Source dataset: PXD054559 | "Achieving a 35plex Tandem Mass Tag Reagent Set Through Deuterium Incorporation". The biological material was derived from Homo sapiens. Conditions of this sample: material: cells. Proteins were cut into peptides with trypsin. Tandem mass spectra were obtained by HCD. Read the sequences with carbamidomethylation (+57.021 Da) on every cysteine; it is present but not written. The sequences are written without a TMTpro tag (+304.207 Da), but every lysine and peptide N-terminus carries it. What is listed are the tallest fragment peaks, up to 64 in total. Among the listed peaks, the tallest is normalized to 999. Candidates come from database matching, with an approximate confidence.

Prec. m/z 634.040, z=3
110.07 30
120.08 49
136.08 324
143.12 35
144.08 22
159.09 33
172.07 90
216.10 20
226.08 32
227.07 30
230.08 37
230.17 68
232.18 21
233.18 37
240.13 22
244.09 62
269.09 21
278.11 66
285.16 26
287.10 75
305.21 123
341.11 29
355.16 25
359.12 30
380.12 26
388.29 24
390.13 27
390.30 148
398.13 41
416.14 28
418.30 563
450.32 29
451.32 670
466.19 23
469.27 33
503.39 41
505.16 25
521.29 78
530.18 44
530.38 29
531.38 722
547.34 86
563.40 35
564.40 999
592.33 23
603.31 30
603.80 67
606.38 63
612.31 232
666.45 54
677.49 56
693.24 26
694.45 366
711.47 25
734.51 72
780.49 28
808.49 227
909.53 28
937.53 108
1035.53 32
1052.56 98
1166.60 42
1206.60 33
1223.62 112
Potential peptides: {"IIYNEDNGIIK": "99%"}
Molecular formula: C74[13C]14H144N16[15N]4O25
Monoisotopic mass: 1899.0963 Da
Share of listed intensity explained: 80%
From protein: Large ribosomal subunit protein uL4 (RPL4, P36578)
Protein positions: 209-219
Precursor neutral mass: 1899.098 Da
Termini: one end was not made by the enzyme
Order not shown by the fragments: none
Fragment matches: 136.08: imm. Y; 144.08: internal-NG-CO; 172.07: internal-NG; 216.10: internal-NE-CO; 226.08: internal-NE-H2O; 230.08: internal-DN; 244.09: internal-NE; 278.11: internal-YN; 285.16: internal-NGI; 287.10: internal-DNG; 305.21: whole tag; 341.11: internal-NED-H2O; 359.12: internal-NED; 390.30: a1; 416.14: internal-EDNG; 418.30: b1; 451.32: y1; 503.39: a2; 531.38: b2; 564.40: y2; 666.45: a3; 677.49: y3; 694.45: b3; 734.51: y4; 780.49: a4; 808.49: b4; 909.53: a5; 937.53: b5; 1035.53: b6-NH3; 1052.56: b6; 1166.60: b7; 1206.60: b8-NH3; 1223.62: b8